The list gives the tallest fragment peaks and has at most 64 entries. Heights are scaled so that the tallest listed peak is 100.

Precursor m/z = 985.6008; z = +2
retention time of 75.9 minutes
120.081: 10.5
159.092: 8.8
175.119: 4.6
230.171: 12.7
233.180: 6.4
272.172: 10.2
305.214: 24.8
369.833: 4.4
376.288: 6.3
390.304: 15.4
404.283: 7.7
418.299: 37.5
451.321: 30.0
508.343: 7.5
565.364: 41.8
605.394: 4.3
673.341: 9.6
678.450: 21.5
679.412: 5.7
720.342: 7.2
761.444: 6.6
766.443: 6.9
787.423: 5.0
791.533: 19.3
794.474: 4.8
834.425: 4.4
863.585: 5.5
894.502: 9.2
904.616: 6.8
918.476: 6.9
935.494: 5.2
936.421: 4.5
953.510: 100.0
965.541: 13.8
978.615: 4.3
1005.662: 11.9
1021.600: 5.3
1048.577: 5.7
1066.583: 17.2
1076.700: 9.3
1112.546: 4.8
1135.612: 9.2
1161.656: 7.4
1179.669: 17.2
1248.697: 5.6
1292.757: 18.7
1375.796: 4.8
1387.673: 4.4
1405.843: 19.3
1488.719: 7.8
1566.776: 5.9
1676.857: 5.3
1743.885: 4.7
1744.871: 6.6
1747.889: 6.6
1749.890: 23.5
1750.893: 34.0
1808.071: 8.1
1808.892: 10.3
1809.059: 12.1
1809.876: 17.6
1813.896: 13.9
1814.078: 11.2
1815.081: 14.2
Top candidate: [+304.2071]-IFNSQATIIIGGK[+304.2071] (very high, 99%)
PTMs: a TMTpro tag on the N-terminus and a TMTpro tag on K13
Formula: C78[13C]14H154N18[15N]4O24
Theoretical neutral mass: 1969.1857 Da
Error: +0.7 ppm
Explained intensity: 45%
Bond coverage: 12 of 12
Species: Mus musculus
Specificity: one end was not made by the enzyme
Order not shown by the fragments: none
Marked peaks: 120.081 (imm(F)) | 305.214 (whole tag) | 390.304 (a1) | 418.299 (b1) | 451.321 (y1) | 508.343 (y2) | 565.364 (b2) | 678.450 (y4) | 679.412 (b3) | 766.443 (b4) | 791.533 (y5) | 894.502 (b5) | 904.616 (y6) | 965.541 (b6) | 1005.662 (y7) | 1048.577 (b7-H2O) | 1066.583 (b7) | 1076.700 (y8) | 1161.656 (b8-H2O) | 1179.669 (b8) | 1292.757 (b9) | 1405.843 (b10)

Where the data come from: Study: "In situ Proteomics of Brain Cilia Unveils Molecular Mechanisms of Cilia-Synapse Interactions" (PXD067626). organism=Mus musculus. The sample: extract: streptavidin-enriched biotinylated proteins; fraction: fraction 11. Proteolysis: trypsin. Note that fragmentation was by HCD.